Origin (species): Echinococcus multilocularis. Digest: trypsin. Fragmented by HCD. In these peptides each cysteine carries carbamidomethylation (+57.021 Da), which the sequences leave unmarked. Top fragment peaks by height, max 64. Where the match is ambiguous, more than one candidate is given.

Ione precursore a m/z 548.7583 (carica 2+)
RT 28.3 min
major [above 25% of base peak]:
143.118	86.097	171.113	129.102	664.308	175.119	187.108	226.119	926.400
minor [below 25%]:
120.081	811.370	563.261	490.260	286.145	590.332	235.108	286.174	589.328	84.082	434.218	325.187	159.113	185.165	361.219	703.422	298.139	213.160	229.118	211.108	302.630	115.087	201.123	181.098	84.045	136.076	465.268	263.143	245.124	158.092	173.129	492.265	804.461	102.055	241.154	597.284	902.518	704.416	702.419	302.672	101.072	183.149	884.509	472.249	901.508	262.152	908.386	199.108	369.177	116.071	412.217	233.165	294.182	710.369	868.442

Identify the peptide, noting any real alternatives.
GLDFTEMQR
Chance of being right: 99%

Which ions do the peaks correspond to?
175.12 y1 +R | 434.22 y3 +MQ | 563.26 y4 +E | 664.31 y5 +T | 811.37 y6 +F | 926.40 y7 +D | 171.11 b2 +GL | 158.09 y1-NH3 | 908.39 y7-H2O | 143.12 a2 | 201.12 int LD-CO | 229.12 int LD | 84.05 Imm-E-H2O | 86.10 Imm-L/I | 101.07 Imm-Q | 102.06 Imm-E | 120.08 Imm-F

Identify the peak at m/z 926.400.
m/z 926.400 is due to y7, that is, the last 7 residues (DFTEMQR), charge 1+.

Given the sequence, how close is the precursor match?
The calculated m/z comes out at 548.7582, for an error of +0.1 ppm.

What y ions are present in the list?
y1, y3, y4, y5, y6 and y7.

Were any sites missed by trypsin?
No.